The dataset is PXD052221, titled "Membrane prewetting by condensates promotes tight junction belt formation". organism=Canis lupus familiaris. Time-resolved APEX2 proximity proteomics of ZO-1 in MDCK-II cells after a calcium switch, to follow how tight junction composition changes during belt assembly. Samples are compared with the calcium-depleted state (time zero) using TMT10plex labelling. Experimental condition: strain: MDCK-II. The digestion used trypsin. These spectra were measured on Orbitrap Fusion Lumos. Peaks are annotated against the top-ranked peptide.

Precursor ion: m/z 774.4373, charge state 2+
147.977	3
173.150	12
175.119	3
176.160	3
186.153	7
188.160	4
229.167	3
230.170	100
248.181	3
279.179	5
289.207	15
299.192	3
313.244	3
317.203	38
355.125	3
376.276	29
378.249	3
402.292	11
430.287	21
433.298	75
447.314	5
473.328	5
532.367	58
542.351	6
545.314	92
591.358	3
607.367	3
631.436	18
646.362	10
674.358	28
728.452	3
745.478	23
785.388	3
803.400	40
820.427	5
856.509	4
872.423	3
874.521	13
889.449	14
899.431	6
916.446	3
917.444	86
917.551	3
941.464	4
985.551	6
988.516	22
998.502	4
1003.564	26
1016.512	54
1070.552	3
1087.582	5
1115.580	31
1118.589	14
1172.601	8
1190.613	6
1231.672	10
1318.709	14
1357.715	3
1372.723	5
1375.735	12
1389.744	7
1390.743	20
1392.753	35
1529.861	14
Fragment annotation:
  230.170 tag ion
  289.207 a1+
  317.203 b1+
  376.276 y1+
  402.292 a2+
  430.287 b2+
  433.298 y2+
  532.367 y3+
  545.314 b3+
  631.436 y4+
  646.362 a4+
  674.358 b4+
  728.452 y5-NH3+
  745.478 y5+
  785.388 b5-H2O+
  803.400 b5+
  856.509 y6-H2O+
  874.521 y6+
  889.449 a6+
  899.431 b6-H2O+
  917.444 b6+
  985.551 y7-H2O+
  988.516 a7+
  998.502 b7-H2O+
  1003.564 y7+
  1016.512 b7+
  1087.582 a8+
  1115.580 b8+
  1118.589 y8+
  1172.601 b9+
  1231.672 y9+
Best candidate: [+229.1629]-SLDEENVVGK[+229.1629] (0.99)
PTMs: a TMT 6/10/11-plex tag on the N-terminus and a TMT 6/10/11-plex tag on K10 | Formula: C61[13C]8H116N14[15N]2O23 | Theoretical neutral mass: 1546.8608 Da | Precursor mass error: -0.5 ppm | Matched intensity: 80% | Bonds covered: 9 of 9 | Stretches of unproven order: none